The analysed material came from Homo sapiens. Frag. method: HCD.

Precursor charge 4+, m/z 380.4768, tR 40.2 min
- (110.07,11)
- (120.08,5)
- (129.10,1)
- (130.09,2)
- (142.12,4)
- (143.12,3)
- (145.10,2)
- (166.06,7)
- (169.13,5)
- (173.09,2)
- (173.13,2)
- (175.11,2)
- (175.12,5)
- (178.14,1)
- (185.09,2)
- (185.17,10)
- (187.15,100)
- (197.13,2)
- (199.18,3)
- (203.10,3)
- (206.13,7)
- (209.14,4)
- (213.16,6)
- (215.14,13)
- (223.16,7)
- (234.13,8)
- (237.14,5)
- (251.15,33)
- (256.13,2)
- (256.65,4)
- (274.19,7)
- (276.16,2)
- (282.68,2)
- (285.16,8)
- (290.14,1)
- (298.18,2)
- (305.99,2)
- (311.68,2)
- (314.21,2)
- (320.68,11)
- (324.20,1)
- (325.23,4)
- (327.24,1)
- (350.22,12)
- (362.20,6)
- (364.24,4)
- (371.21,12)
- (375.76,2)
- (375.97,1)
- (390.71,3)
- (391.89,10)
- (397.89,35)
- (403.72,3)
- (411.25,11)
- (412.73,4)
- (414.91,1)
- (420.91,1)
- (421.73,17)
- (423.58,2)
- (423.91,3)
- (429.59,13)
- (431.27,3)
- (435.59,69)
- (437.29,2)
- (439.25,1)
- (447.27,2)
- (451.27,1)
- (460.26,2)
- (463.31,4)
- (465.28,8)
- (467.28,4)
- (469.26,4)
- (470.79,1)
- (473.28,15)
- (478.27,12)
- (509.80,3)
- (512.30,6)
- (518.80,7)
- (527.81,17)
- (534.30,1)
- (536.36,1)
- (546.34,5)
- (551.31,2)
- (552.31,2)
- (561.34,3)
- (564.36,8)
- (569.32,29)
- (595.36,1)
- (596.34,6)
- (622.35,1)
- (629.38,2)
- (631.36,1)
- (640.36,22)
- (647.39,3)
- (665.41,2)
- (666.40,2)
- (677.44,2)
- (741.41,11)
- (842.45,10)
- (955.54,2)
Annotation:
175.12 → y1 +R
274.19 → y2 +V
411.25 → y3 +H
206.13 → y3(2+)
512.30 → y4 +T
256.65 → y4(2+)
569.32 → y5 +G
285.16 → y5(2+)
640.36 → y6 +A
320.68 → y6(2+)
741.41 → y7 +T
371.21 → y7(2+)
842.45 → y8 +T
421.73 → y8(2+)
955.54 → y9 +L
478.27 → y9(2+)
527.81 → y10(2+) +V
596.34 → y11(2+) +H
397.89 → y11(3+)
435.59 → y12(3+) +L
473.28 → y13(3+) +I
215.14 → b2 +TI
465.28 → b4 +LH
564.36 → b5 +V
282.68 → b5(2+)
677.44 → b6 +L
551.31 → y5-H2O
276.16 → y5-H2O(2+)
622.35 → y6-H2O
311.68 → y6-H2O(2+)
362.20 → y7-H2O(2+)
412.73 → y8-H2O(2+)
469.26 → y9-H2O(2+)
518.80 → y10-H2O(2+)
197.13 → b2-H2O
447.27 → b4-H2O
546.34 → b5-H2O
187.15 → a2
437.29 → a4
536.36 → a5
375.97 → precursor-H2O(4+)
145.10 → int TA-CO
173.09 → int TA
175.11 → int TT-CO
185.09 → int TT-H2O
185.17 → int VL-CO
203.10 → int TT
209.14 → int HV-CO
213.16 → int VL
223.16 → int LH-CO
237.14 → int HV
251.15 → int LH
314.21 → int VLT
350.22 → int LHV
364.24 → int ILH
451.27 → int HVLT
463.31 → int ILHV
110.07 → imm H
Rank 1: TILHVLTTAGTHVR
Confidence in the match: 0.99
Modifications: none | Theoretical neutral mass: 1517.8678 Da | Cleavages seen: 13 of 13 | From protein: AP-1 complex subunit gamma-like 2 (AP1G2, O75843) | Species: Homo sapiens | Precursor neutral mass: 1517.878 Da